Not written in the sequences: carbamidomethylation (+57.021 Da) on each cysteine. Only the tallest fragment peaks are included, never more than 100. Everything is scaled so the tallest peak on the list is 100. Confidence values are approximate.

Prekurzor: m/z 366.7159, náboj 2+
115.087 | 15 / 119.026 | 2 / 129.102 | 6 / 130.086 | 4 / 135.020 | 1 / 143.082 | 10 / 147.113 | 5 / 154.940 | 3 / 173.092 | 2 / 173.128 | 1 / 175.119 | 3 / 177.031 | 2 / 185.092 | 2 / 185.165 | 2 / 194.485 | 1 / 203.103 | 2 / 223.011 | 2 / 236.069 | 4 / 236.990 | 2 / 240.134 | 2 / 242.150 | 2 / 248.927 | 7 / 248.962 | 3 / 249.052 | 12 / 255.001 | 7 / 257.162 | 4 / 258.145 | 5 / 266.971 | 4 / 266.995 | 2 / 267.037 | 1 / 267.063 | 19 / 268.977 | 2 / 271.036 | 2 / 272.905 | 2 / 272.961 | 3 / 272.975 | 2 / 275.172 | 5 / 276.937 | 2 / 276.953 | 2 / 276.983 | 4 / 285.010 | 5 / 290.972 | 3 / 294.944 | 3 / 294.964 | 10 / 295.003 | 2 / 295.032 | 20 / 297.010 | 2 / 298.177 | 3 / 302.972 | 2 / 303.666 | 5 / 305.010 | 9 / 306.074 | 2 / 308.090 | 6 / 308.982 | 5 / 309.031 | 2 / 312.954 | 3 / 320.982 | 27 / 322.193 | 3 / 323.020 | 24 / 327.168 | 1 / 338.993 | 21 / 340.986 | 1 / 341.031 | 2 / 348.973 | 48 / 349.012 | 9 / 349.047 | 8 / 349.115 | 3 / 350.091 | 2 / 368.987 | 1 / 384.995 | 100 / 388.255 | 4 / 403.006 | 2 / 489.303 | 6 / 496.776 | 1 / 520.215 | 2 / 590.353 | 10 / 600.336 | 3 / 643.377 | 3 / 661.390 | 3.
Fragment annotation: 147.113 is y1 +K, 275.172 is y2 +Q, 388.255 is y3 +I, 489.303 is y4 +T, 590.353 is y5 +T, 661.390 is y6 +A, 143.082 is b2 +AA, 129.102 is y1-H2O, 130.086 is y1-NH3, 257.162 is y2-H2O, 258.145 is y2-NH3, 643.377 is y6-H2O, 322.193 is y6-H2O^2, 327.168 is b4-H2O, 115.087 is a2
Match: AATTIQK
Estimated probability: 0.90
Modifications: none | Calculated mass: 731.4178 Da | Error: -0.7 ppm | Share of listed intensity explained: 16% | Protein match: Unconventional myosin-Va (Myo5a, Q99104) | Protein's organism: Mus musculus | Order not shown by the fragments: none

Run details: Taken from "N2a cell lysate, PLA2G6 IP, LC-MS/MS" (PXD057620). Source species: Mus musculus. Conditions of this sample: strain: N2a; material: cell lysate; treatment: PLA2G6 antibody pull-down; medium: DMEM with 10% fetal bovine serum; extract: co-immunoprecipitation, in-gel trypsin digest. The proteins had been digested by trypsin. Peptides were fragmented with HCD and the spectra were recorded on Q Exactive.